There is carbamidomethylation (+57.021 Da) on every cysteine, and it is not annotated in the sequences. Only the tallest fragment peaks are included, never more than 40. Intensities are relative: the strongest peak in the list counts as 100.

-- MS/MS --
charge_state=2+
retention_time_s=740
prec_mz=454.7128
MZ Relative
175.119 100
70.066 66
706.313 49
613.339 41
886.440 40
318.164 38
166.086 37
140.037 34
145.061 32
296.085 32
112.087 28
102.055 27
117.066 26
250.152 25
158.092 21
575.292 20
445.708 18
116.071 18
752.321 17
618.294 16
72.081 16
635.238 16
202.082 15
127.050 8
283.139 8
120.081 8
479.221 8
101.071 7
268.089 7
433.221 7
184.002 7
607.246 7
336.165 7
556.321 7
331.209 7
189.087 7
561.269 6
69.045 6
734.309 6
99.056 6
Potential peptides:
- GSEGPQGVR plus a sodium ion in place of a proton (+21.982 Da), site not determined	0.90
What each peak is:
y1 175.119
imm P 70.066
a8 706.313
y6 613.339
b2 145.061
b3 296.085
imm R-NH3 112.087
a2 117.066
y1-NH3 158.092
parent-H2O++ 445.708
imm V 72.081
b7 635.238
b2-H2O 127.050
GPQ internal 283.139
imm Q 101.071
a3 268.089
a7 607.246
y5 556.321
y3 331.209
b8 734.309

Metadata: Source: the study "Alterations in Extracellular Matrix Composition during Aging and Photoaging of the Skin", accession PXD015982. The sample was prepared from Homo sapiens. Conditions of this sample: material: skin, hip. The peptides come from proteins digested with trypsin. MS/MS acquired on LTQ Orbitrap Velos.